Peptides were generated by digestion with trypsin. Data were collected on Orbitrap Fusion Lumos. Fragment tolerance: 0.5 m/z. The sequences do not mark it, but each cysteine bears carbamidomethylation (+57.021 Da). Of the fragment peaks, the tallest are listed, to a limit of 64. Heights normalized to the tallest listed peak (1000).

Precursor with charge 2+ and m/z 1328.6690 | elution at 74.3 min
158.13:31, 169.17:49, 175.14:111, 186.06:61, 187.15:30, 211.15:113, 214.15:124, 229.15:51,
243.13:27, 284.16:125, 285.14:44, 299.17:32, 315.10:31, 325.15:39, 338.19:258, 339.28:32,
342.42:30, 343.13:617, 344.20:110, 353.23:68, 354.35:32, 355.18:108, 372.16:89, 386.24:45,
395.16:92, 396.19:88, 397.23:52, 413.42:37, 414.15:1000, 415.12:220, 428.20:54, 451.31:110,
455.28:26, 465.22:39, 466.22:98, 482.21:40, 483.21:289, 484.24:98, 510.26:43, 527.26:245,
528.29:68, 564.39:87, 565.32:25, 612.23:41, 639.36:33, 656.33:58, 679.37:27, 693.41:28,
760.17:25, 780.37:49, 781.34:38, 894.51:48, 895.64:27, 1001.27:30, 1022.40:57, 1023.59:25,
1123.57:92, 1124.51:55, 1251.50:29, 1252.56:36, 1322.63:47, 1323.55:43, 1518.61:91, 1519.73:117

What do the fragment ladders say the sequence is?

From precursor m/z 1328.6690 and charge 2+, the neutral mass comes to 2655.323 Da.

In the y series, reading runs from the C-terminus and begins at water plus a proton (19.018):
y1 175.14: +156.12 = R
y2 338.19: +163.05 = Y
y3 451.31: +113.12 = L/I
y4 564.39: +113.08 = L/I
y5 693.41: +129.02 = E
y6 780.37: +86.96 = S
y7 894.51: +114.14 = N
y8 1022.40: +127.89 = K/Q
y9 1123.57: +101.17 = T
y10 1251.50: +127.93 = K/Q
y11 1322.63: +71.13 = A
y13 1518.61: +195.98 = a gap, perhaps P + V
The last y ion falls 1137.72 short of MH+, which corresponds to an unassigned stretch

Start at 1.007 (a proton) and follow the b series from the N-terminus:
b2 229.15: +228.14 = a gap, perhaps D + L/I, or E + V, or M + P, or N + N
b3 343.13: +113.98 = N
b4 414.15: +71.02 = A
b5 527.26: +113.11 = L/I
b6 656.33: +129.07 = E

The complement of y 1518.61 lies 482.40 from b 656.33: an unassigned stretch

Result: [228.14]NALE[482.40][195.98]A(K/Q)T(K/Q)NSELLYR, incomplete where a mass is shown. L = Leu or Ile.

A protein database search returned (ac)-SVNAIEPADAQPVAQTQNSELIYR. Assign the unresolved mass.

(ac)-SV weighs 228.111, for the gap of 228.14.
PADAQ weighs 482.213, for the gap of 482.40.
PV weighs 196.121, for the gap of 195.98.
Total: 2655.314 Da calculated, 2655.323 Da from the precursor.

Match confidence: almost certain
Ions assigned:
mz,ion
175.14,y1
338.19,y2
451.31,y3
564.39,y4
693.41,y5
780.37,y6
894.51,y7
1022.40,y8
1123.57,y9
1251.50,y10
1322.63,y11
1518.61,y13
229.15,b2
343.13,b3
414.15,b4
527.26,b5
656.33,b6
158.13,y1-NH3
211.15,b2-H2O
325.15,b3-H2O
510.26,b5-NH3
639.36,b6-NH3
315.10,a3
386.24,a4
415.12,b4 isotope
528.29,b5 isotope
565.32,y4 isotope
895.64,y7 isotope
1023.59,y8 isotope
1124.51,y9 isotope
1323.55,y11 isotope